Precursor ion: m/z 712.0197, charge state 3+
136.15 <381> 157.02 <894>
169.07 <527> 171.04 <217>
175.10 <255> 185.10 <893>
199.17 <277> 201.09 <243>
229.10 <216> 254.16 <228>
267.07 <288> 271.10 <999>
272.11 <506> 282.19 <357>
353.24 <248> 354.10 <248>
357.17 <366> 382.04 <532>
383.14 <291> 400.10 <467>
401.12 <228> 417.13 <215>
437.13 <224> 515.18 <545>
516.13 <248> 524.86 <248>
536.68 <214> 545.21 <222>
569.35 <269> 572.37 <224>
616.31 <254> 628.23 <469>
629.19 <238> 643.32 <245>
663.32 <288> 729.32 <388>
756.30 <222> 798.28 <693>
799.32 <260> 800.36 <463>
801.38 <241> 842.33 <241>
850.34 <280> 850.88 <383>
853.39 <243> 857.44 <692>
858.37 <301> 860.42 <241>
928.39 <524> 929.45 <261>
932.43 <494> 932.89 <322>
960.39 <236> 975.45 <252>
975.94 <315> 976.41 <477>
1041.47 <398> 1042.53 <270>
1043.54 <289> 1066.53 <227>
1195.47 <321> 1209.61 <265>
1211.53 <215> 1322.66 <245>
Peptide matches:
1. SPSYTYRPLSAIGLIDEHD | 0.99
Mods: none
Chemical formula: C95H144N24O32
Precursor mass error: -0.3 ppm
Share of listed intensity explained: 35%
Bond coverage: 8 of 18
From protein: NYN domain-containing protein (Tery_1805, Q114L2)
Location: 186-204
Organism: Trichodesmium erythraeum
Observed mass: 2133.037 Da
Residues the ladder does not order: S1-P2, S3-Y4, Y6-I12, G13-L14, H18-D19
Peak assignments:
Imm-Y	136.15
a2+	157.02
b2+	185.10
y2+	271.10
y3+	400.10
b4-H2O+	417.13
y4+	515.18
y4+ isotope	516.13
y5+	628.23
y5+ isotope	629.19
y7+	798.28
y7+ isotope	799.32
y14++	800.36
y15++	850.88
b17++	932.89
y17++	975.94

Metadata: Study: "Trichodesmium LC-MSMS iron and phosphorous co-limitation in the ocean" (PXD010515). The sample comes from Trichodesmium erythraeum IMS101. Sample details: strain: IMS101. Digestion enzyme: trypsin. Instrument: Orbitrap Fusion. Fragment m/z values are accurate only to about 0.5.